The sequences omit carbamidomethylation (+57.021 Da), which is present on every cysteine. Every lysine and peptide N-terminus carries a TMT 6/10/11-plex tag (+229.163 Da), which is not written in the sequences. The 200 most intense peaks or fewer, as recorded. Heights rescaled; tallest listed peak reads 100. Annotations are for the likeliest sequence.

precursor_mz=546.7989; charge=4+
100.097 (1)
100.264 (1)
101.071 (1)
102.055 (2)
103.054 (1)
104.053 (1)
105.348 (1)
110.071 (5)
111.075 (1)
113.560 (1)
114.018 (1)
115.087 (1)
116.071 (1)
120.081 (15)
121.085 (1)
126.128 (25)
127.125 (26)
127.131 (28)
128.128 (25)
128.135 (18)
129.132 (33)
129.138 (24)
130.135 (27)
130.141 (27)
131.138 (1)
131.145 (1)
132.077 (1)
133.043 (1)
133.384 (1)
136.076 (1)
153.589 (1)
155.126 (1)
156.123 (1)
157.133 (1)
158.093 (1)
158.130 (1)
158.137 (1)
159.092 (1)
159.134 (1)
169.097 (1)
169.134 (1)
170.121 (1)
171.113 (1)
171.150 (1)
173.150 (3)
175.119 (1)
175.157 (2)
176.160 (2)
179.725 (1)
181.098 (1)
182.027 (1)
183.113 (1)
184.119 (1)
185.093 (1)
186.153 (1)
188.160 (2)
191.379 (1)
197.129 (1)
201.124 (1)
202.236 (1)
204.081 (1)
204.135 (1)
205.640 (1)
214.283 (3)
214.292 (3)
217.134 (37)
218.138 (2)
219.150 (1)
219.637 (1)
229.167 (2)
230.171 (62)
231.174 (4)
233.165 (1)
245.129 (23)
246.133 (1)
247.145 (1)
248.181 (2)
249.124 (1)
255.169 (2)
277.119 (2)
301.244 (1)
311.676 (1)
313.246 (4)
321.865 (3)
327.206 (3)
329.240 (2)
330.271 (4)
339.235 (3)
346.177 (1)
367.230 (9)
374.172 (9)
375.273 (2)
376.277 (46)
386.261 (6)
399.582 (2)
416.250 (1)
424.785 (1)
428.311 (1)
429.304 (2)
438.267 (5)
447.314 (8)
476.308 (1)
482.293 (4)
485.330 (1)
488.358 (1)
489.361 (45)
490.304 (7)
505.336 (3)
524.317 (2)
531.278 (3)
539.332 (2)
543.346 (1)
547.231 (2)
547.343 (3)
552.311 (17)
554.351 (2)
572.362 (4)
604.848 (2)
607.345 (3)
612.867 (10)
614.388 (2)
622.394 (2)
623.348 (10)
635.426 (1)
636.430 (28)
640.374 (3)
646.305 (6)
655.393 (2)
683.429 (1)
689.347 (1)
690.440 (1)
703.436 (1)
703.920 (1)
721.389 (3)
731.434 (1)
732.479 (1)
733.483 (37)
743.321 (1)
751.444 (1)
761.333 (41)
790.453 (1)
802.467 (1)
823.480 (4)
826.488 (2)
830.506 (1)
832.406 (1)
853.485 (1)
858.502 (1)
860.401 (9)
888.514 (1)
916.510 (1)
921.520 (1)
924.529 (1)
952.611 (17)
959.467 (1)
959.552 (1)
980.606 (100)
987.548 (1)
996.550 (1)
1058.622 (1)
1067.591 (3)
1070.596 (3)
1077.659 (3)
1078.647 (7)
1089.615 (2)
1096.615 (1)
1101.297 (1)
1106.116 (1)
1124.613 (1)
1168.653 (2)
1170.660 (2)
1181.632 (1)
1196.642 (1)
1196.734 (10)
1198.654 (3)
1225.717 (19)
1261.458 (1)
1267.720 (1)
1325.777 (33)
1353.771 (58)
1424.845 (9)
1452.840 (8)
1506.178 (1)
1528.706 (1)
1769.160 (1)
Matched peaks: F immonium 120.081, F immonium isotope 121.085, tag reporter 126.128, tag reporter 127.125, tag reporter 127.131, tag reporter 128.128, tag reporter 128.135, tag reporter 129.132, tag reporter 129.138, tag reporter 130.135, tag reporter 130.141, tag reporter 131.138, tag reporter 131.145, C(cam) immonium 133.043, W immonium 159.092, whole tag 230.171, whole tag isotope 231.174, y1 376.277, b1 416.250, y2-H2O 429.304, y2 447.314, b2 531.278, y6-NH3^2+ 604.848, y3 607.345, b3 646.305, y8-NH3^2+ 703.920, y4 721.389, b4-H2O 743.321, b4 761.333, a5 832.406, b5 860.401, b6 959.467, y5 1078.647, y6 1225.717
Top candidate: WDDDVVFKNCAK
Reliability: 0.99
Also possible: -
Molecular formula: C90[13C]12H157N20[15N]3O27S
Theoretical neutral mass: 2183.1654 Da
Explained intensity: 42%
Cleavages seen: 11 of 11
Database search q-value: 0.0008
Protein match: Spliceosome-associated protein CWC15 homolog (CWC15, Q9P013)
Protein positions: 188-199
Measured neutral mass: 2183.166 Da
Residues the ladder does not order: none

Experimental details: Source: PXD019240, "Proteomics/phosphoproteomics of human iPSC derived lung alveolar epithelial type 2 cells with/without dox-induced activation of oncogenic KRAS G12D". Species sampled: Homo sapiens. Peptides were generated by digestion with trypsin. For these measurements the instrument was Q Exactive HF-X. The software merged each recognised isotope cluster into one peak at charge 1.